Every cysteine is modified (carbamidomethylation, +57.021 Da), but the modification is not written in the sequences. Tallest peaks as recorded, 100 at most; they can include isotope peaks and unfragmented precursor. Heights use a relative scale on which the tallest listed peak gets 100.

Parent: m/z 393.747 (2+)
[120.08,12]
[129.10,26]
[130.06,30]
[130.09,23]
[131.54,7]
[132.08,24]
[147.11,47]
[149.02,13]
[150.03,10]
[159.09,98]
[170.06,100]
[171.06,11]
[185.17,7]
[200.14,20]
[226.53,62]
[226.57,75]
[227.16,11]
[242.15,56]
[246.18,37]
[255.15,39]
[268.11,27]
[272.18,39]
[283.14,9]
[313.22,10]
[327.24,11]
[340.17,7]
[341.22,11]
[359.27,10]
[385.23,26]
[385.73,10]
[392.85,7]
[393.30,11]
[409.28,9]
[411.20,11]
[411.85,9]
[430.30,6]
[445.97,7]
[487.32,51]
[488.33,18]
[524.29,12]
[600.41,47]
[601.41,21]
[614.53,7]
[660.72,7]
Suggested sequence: WLGALVK
P(correct): 0.99
Next best: none
Calculated monoisotopic mass: 785.4800 Da
Matched intensity: 48%
Cleavages seen: 6 of 6
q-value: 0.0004
From protein: ARM repeat-containing protein (FOMPIDRAFT_1021981, S8FSW9)
Stretches of unproven order: none
Peak annotations:
147.11  y1
246.18  y2
359.27  y3
430.30  y4
487.32  y5
600.41  y6
129.10  y1-H2O
130.09  y1-NH3
272.18  a2
385.23  p-NH3++
242.15  internal LGA
341.22  internal GALV
159.09  imm W
385.73  p-NH3++ 13C
488.33  y5 13C
601.41  y6 13C

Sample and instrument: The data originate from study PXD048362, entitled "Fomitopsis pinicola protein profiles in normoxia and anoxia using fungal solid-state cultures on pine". Sample from Fomitopsis pinicola. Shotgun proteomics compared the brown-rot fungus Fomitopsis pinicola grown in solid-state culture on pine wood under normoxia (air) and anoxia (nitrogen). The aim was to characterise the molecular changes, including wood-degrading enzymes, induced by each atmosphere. Digestion: trypsin. Note that the instrument was Orbitrap Exploris 480.